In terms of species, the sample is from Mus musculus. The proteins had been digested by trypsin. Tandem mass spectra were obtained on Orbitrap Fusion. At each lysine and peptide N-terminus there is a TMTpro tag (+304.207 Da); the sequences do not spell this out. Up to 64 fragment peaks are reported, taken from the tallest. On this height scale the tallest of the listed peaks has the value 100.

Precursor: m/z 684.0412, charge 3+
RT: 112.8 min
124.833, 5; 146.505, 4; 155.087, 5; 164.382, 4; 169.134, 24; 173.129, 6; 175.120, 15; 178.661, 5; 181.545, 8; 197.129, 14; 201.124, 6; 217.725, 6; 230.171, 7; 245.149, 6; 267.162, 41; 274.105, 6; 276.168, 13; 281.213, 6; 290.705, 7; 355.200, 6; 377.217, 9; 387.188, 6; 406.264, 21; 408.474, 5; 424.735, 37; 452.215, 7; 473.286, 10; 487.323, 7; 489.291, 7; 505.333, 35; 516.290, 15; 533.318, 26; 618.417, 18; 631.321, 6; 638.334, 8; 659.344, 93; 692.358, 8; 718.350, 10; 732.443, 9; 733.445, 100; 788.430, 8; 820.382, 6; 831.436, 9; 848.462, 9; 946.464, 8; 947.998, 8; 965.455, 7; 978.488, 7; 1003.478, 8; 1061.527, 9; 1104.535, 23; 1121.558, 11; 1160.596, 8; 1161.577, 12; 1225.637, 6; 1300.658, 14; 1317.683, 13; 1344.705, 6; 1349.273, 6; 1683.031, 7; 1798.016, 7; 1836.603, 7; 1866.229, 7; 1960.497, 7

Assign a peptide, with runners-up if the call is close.
* TVLDPVTGDLSDTRTR | 0.99

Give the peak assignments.
169.134,internal PV-CO
173.129,internal VT-CO
175.120,y1
197.129,internal PV
201.124,internal VT
267.162,y4++
274.105,internal TGD
276.168,y2
355.200,internal PVTG
387.188,internal TGDL
406.264,b1
424.735,y7++
487.323,b2-H2O
505.333,b2
516.290,y4-NH3
533.318,y4
618.417,b3
631.321,y5-NH3
659.344,y12++
718.350,y6-NH3
733.445,b4
831.436,y7-NH3
848.462,y7
946.464,y8-NH3
1003.478,y9-NH3
1104.535,y10-NH3
1121.558,y10
1300.658,y12-NH3
1317.683,y12

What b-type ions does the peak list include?
b1, b2, b3 and b4.